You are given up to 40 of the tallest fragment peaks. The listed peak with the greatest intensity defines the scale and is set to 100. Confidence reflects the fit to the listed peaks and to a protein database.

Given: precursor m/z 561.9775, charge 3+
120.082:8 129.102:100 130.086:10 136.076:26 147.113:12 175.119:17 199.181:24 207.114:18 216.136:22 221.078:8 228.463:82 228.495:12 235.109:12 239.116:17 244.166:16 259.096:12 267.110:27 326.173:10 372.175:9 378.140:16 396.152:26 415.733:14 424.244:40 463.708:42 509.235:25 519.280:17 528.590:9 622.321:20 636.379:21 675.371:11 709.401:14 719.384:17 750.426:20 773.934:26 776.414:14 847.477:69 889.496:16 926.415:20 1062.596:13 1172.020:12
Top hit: HEELLSKPNGIYRK [confident, 99%]
Molecular formula: C75H122N22O22
Share of listed intensity explained: 58%
Bond coverage: 9 of 13
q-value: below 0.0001
Protein: ATP-binding cassette sub-family B member 10, mitochondrial (ABCB10, Q9NRK6)
Residues: 715-728
Organism: Homo sapiens
Precursor neutral mass: 1682.911 Da
Order not fixed by the main ion series: S6-K7, G10-R13
Annotated peaks: 147.113 y1 | 636.379 y5 | 750.426 y6 | 847.477 y7 | 424.244 y7++ | 1062.596 y9 | 709.401 y12++ | 773.934 y13++ | 267.110 b2 | 396.152 b3 | 509.235 b4 | 622.321 b5 | 129.102 y1-H2O | 130.086 y1-NH3 | 415.733 y7-NH3++ | 378.140 b3-H2O | 239.116 a2 | 216.136 int. SK | 372.175 int. EEL | 136.076 Imm-Y

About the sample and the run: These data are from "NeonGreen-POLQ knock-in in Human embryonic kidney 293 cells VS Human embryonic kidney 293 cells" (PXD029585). This sample is of Homo sapiens origin. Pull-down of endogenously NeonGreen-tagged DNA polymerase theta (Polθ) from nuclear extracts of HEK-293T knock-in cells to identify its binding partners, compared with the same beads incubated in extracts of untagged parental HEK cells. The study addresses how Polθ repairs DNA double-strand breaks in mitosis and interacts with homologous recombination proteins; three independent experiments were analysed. The sample: strain: HEK-293T; material: nuclear extract; extract: mNeonGreen-Trap immunoprecipitation. Peptides were produced with trypsin as the protease. MS instrument: Orbitrap Exploris 480 | fragmentation: HCD.